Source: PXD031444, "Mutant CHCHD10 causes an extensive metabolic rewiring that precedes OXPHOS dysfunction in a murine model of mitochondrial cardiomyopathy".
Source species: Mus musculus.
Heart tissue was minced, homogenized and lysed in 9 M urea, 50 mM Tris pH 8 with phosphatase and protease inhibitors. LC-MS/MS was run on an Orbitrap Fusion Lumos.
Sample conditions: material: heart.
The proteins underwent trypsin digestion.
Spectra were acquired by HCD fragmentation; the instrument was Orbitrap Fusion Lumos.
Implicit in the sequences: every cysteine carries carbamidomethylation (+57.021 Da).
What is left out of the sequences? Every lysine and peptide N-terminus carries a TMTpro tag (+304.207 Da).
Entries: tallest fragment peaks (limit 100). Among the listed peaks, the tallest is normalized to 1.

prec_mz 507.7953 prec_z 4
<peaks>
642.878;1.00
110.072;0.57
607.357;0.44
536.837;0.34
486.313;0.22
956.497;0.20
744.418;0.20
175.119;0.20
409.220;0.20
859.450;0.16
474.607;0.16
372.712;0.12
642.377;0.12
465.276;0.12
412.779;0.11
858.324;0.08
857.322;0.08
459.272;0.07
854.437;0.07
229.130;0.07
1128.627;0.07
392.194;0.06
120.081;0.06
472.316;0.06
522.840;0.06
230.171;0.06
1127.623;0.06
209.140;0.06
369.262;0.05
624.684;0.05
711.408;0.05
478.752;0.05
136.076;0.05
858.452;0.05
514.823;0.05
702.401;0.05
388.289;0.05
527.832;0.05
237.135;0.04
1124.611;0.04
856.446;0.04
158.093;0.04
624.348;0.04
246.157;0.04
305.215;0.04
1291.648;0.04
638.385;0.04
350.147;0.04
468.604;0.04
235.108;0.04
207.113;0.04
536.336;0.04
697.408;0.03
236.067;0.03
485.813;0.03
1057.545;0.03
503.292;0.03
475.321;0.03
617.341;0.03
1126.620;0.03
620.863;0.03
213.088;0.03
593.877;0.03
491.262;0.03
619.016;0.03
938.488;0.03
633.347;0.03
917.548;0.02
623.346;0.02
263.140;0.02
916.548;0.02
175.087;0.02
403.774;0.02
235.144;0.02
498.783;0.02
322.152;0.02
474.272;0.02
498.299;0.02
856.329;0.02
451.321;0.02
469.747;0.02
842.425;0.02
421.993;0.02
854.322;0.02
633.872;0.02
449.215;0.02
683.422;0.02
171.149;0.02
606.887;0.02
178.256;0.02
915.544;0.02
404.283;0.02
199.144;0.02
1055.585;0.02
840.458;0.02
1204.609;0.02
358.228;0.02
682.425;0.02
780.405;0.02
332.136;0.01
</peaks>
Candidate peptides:
1. KSFTPDHVVYAR (0.99)
Formula: C81[13C]14H148N20[15N]4O24
Backbone bonds with an ion: 10 of 11
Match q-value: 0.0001
Protein: Caveolae-associated protein 1 (Cavin1, O54724)
Protein positions: 301-312
Organism: Mus musculus
Observed mass: 2027.152 Da
Order not shown by the fragments: none
Interpreted peaks:
* 110.072 = immonium H
* 120.081 = immonium F
* 136.076 = immonium Y
* 158.093 = y1-17
* 171.149 = VV-28 internal
* 175.119 = y1
* 199.144 = VV internal
* 207.113 = SF-28 internal
* 209.140 = HV-28 internal
* 213.088 = PD internal
* 229.130 = y2-17
* 235.108 = SF internal
* 235.144 = VY-28 internal
* 237.135 = HV internal
* 246.157 = y2
* 263.140 = VY internal
* 305.215 = whole tag
* 350.147 = PDH internal
* 369.262 = b1^2
* 372.712 = y6^2
* 392.194 = y3-17
* 403.774 = b2-18^2
* 409.220 = y3
* 412.779 = b2^2
* 449.215 = PDHV internal
* 469.747 = y8-18^2
* 474.607 = b7^3
* 478.752 = y8^2
* 486.313 = b3^2
* 491.262 = y4-17
* 503.292 = parent-18^4
* 527.832 = b4-18^2
* 536.837 = b4^2
* 607.357 = y5
* 633.872 = b6-18^2
* 642.878 = b6^2
* 702.401 = b7-18^2
* 711.408 = b7^2
* 744.418 = y6
* 842.425 = y7-17
* 859.450 = y7
* 938.488 = y8-18
* 956.497 = y8
* 1057.545 = y9
* 1204.609 = y10
* 1291.648 = y11